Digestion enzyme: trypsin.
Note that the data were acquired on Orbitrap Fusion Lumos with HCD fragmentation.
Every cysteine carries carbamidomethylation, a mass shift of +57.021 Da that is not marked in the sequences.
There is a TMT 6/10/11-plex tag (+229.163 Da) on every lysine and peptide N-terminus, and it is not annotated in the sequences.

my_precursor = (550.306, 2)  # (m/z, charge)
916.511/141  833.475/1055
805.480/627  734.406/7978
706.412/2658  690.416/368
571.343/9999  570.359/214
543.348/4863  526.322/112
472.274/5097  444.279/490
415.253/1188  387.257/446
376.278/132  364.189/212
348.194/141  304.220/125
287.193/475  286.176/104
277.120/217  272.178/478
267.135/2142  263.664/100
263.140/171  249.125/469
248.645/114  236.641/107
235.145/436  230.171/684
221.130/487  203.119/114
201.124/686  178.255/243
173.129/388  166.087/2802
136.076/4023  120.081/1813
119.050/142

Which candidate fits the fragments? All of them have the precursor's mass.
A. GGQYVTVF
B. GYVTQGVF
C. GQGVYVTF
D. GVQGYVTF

Answer: C

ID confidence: 0.99
Marked peaks:
120.081	imm. F
136.076	imm. Y
166.087	y1
173.129	VT-CO internal
201.124	VT internal
230.171	intact tag
235.145	VY-CO internal
249.125	y2-H2O
263.140	VY internal
267.135	y2
287.193	b1
348.194	y3-H2O
364.189	YVT internal
387.257	a2
415.253	b2
444.279	a3
472.274	b3
543.348	a4
571.343	b4
706.412	a5
734.406	b5
805.480	a6
833.475	b6
916.511	b7-H2O